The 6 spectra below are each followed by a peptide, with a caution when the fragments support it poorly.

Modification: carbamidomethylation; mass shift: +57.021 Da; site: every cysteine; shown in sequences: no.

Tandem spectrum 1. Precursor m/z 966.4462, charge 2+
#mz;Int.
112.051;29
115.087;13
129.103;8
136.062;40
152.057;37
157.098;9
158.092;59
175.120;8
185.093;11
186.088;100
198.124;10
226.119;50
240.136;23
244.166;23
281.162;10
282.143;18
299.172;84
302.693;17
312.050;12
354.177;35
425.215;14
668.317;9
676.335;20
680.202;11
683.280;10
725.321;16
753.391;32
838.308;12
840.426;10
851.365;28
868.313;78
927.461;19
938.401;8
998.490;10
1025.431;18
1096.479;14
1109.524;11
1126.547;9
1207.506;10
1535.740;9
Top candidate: NAIPSPQQASSPAGSQS(+79.97)PK, 0.85; alternatively NAIPSPQQASSPAGS(+79.97)QSPK, 0.10
Fragment matches for the first candidate: 129.103 is y1-H2O+, 157.098 is internal PS-CO, 158.092 is a2+, 185.093 is internal PS, 186.088 is b2+, 198.124 is internal PQ-CO, 226.119 is internal PQ, 244.166 is y2+, 281.162 is b3-H2O+, 282.143 is b3-NH3+, 299.172 is b3+, 354.177 is internal PQQ, 425.215 is internal PQQA, 676.335 is y14-H3PO4++, 683.280 is y6+, 725.321 is y14++, 753.391 is y8-H3PO4+, 840.426 is y9-H3PO4+, 851.365 is y8+, 927.461 is y10-H3PO4+, 938.401 is y9+, 998.490 is y11-H3PO4+, 1025.431 is y10+, 1096.479 is y11+, 1126.547 is y12-H3PO4+, 1207.506 is y12-NH3+, 1535.740 is y16-H3PO4+

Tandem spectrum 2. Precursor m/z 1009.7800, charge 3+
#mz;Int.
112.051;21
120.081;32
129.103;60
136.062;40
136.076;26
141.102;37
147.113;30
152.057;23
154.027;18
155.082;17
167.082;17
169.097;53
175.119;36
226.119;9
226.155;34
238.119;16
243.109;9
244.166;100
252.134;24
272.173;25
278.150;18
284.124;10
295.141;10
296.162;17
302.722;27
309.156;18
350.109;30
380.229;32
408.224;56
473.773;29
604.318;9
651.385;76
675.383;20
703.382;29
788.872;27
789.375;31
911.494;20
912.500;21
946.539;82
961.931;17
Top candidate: APT(+79.97)PNGENGKNQYT(+79.97)FDSVPPTPGPGVPK via the M+1 peak, 0.25; alternatively APT(+79.97)PNGENGKNQYTFDS(+79.97)VPPTPGPGVPK via the M+1 peak, 0.20
Fragment matches for the first candidate: 120.081 is immonium F, 129.103 is y1-H2O+, 136.076 is immonium Y, 141.102 is a2+, 147.113 is y1+, 155.082 is internal PG, 169.097 is b2+, 226.155 is y2-H2O+, 243.109 is internal NQ, 244.166 is y2+, 252.134 is b3-H3PO4+, 278.150 is internal PPT-H2O, 296.162 is internal PPT, 309.156 is internal PGPG, 350.109 is b3+, 408.224 is internal PGPGV, 473.773 is y10++, 651.385 is y7+, 946.539 is y10+

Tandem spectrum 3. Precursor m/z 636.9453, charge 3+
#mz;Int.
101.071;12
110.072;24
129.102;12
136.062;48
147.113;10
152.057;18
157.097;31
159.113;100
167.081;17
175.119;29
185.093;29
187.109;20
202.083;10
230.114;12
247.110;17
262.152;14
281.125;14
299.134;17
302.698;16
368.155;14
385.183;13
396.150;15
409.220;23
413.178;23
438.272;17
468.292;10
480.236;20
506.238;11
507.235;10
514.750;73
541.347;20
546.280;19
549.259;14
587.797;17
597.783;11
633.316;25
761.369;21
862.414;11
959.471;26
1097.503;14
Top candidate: SVPSNNPSS(+79.97)PTQSHFSR, 0.85; alternatively SVPSNNPS(+79.97)SPTQSHFSR, 0.05; alternatively SVPS(+79.97)NNPSSPTQSHFSR, 0.05
Fragment matches for the first candidate: 101.071 is immonium Q, 110.072 is immonium H, 157.097 is internal PS-CO, 159.113 is a2+, 167.081 is internal PS-H2O, 175.119 is y1+, 185.093 is internal PS, 187.109 is b2+, 202.083 is internal SN, 230.114 is internal TQ, 262.152 is y2+, 281.125 is internal PSN-H2O, 299.134 is internal PSN, 409.220 is y3+, 413.178 is internal PSNN, 480.236 is y8++, 514.750 is y9-H3PO4++, 546.280 is y4+, 633.316 is y5+, 761.369 is y6+, 862.414 is y7+, 959.471 is y8+

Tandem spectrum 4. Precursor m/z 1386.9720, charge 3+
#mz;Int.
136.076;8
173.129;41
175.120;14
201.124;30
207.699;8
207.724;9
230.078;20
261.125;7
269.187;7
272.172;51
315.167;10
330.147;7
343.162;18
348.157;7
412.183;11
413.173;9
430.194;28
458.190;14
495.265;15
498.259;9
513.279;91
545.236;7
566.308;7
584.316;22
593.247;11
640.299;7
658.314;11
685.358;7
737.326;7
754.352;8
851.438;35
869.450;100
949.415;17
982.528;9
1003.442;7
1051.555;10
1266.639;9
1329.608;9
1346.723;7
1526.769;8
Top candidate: SLNDLDGGIGGFGFTGQHNPIAYNSPYSQS(+79.97)IPSTAPGSPR via the M+2 peak, 0.80; alternatively SLNDLDGGIGGFGFTGQHNPIAYNSPYS(+79.97)QSIPSTAPGSPR via the M+2 peak, 0.05
Fragment matches for the first candidate: 136.076 is immonium Y, 173.129 is a2+, 175.120 is y1+, 201.124 is b2+, 230.078 is internal ND, 261.125 is internal PY, 272.172 is y2+, 315.167 is b3+, 330.147 is internal SPY-H2O, 343.162 is internal LND, 348.157 is internal SPY, 412.183 is b4-H2O+, 430.194 is b4+, 458.190 is internal NDLD, 495.265 is y5-H2O+, 513.279 is y5+, 566.308 is y6-H2O+, 584.316 is y6+, 640.299 is b6-H2O+, 685.358 is y7+, 851.438 is y9-H2O+, 869.450 is y9+, 982.528 is y10+, 1051.555 is y11-H3PO4+, 1266.639 is y13-H3PO4+, 1526.769 is y15-H3PO4+

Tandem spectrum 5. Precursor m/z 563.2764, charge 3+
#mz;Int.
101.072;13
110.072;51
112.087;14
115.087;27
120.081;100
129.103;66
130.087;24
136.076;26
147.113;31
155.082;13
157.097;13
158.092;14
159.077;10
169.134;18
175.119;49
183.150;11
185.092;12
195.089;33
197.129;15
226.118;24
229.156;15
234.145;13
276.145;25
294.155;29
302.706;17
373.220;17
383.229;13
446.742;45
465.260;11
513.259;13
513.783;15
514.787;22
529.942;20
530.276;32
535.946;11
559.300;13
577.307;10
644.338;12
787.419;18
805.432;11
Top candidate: HGVPVSPQPPHT(+79.97)PTR via the M+1 peak, 0.60; alternatively HGVPVS(+79.97)PQPPHTPTR via the M+1 peak, 0.10
Fragment matches for the first candidate: 101.072 is immonium Q, 110.072 is immonium H, 112.087 is immonium R-NH3, 158.092 is y1-NH3+, 175.119 is y1+, 195.089 is b2+, 276.145 is b3-H2O+, 294.155 is b3+, 373.220 is y3+, 383.229 is internal VPVS, 530.276 is precursor-H3PO4+++, 559.300 is b6-H2O+, 577.307 is b6+, 787.419 is y7-H3PO4+

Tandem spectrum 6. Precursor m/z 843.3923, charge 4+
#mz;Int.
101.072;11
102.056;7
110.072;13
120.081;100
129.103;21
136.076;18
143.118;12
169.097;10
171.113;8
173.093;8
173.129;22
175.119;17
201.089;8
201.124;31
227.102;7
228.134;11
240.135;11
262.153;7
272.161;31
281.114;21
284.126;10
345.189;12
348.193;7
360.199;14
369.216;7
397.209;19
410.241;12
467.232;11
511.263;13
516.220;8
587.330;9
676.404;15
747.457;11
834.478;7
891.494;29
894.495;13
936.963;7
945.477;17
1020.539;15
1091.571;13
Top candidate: TSRPS(+79.97)PSHTPFKS(+79.97)PSPGIEQAEGSASTLLSR via the M+1 peak, 0.45; alternatively TSRPS(+79.97)PSHTPFKSPS(+79.97)PGIEQAEGSASTLLSR via the M+1 peak, 0.30
Fragment matches for the first candidate: 101.072 is immonium Q, 102.056 is immonium E, 110.072 is immonium H, 120.081 is immonium F, 143.118 is internal GI-CO, 171.113 is internal GI, 173.093 is internal AE-CO, 173.129 is internal LS-CO, 175.119 is y1+, 201.089 is internal AE, 201.124 is internal LS, 262.153 is y2+, 345.189 is b3+, 397.209 is internal PGIE, 467.232 is b9-H3PO4++, 511.263 is b5-H3PO4+, 516.220 is b9++, 676.404 is y6+, 834.478 is y8+, 891.494 is y9+, 1020.539 is y10+, 1091.571 is y11+

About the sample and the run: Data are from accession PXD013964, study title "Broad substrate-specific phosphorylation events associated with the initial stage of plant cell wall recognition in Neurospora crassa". Source organism: Neurospora crassa. The peptides come from proteins digested with trypsin. The instrument used was Q Exactive.